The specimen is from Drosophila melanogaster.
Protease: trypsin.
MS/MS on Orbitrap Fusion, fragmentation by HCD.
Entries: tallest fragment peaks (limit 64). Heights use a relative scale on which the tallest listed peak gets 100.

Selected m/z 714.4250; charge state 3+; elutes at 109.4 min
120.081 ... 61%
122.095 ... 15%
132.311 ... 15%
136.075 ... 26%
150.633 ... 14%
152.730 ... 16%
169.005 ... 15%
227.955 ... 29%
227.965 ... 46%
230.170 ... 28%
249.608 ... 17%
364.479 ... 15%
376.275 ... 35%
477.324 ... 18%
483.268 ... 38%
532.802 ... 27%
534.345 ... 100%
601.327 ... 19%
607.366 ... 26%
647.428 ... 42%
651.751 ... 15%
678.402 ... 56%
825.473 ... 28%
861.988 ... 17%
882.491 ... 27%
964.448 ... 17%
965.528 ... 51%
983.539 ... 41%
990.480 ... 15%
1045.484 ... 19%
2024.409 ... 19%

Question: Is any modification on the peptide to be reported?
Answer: Yes. Reportable: a TMT 6/10/11-plex tag on the N-terminus and a TMT 6/10/11-plex tag on K16.

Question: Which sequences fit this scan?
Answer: [+229.1629]-TIYAFGTVALEVLGTK[+229.1629]
Reliability: high

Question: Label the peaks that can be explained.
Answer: [(120.081, "F immonium"), (136.075, "Y immonium"), (230.170, "cleaved tag"), (376.275, "y1"), (477.324, "y2"), (534.345, "y3"), (607.366, "b3"), (647.428, "y4"), (678.402, "b4"), (825.473, "b5"), (882.491, "b6"), (965.528, "b7-H2O"), (983.539, "b7")]

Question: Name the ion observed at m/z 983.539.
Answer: Assignment for m/z 983.539: b7, i.e. the first 7 residues (TIYAFGT), charge 1+.

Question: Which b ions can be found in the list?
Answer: b3, b4, b5, b6 and b7.